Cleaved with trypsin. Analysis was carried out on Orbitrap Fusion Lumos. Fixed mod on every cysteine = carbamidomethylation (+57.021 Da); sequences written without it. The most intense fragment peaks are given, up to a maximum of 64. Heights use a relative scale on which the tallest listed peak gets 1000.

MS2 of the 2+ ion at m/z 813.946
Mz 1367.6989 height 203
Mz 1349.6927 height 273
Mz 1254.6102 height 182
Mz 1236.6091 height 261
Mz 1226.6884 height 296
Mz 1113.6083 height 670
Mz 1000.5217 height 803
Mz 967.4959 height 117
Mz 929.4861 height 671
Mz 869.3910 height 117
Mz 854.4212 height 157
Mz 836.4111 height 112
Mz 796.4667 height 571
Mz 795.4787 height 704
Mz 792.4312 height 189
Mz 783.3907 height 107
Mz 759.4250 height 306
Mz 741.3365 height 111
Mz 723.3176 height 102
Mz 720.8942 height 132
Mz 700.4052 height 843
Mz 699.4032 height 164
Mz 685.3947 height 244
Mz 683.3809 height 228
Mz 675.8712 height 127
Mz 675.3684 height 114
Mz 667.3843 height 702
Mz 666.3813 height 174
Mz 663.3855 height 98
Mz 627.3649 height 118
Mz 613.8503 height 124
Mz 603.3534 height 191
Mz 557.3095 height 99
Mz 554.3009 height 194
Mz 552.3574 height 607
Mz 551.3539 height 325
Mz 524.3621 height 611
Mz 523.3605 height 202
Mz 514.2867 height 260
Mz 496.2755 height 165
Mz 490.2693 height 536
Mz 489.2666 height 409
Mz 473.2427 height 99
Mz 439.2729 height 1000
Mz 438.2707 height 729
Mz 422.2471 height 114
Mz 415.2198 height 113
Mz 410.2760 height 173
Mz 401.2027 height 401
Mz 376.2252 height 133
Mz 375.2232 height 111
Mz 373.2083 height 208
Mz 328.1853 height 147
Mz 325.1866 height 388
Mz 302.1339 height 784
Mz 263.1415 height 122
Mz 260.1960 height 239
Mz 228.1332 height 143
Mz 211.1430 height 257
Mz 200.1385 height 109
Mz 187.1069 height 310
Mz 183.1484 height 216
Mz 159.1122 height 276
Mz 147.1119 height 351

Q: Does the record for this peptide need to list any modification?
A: No modifications to list.

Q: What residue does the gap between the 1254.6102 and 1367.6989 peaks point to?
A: It works out to 113.0887, which fits leucine or isoleucine (L/I) (residue mass 113.0841).

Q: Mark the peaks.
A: 147.1119: y1, 260.1960: y2, 792.4312: y7, 929.4861: y8, 1000.5217: y9, 1113.6083: y10, 557.3095: y10^2, 1226.6884: y11, 613.8503: y11^2, 663.3855: y12^2, 720.8942: y13^2, 187.1069: b2, 302.1339: b3, 401.2027: b4, 514.2867: b5, 627.3649: b6, 1254.6102: b12, 1367.6989: b13, 496.2755: b5-18, 1236.6091: b12-18, 1349.6927: b13-18, 159.1122: a2, 373.2083: a4, 328.1853: internal DVL

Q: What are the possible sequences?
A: SVDVLLAHCTASLIK
Reliability: 0.99

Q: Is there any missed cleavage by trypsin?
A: No missed sites.

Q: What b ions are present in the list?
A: b2, b3, b4, b5, b6, b12 and b13.

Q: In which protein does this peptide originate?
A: Anion exchange transporter (SLC26A7, Q8TE54), residues 601 to 615.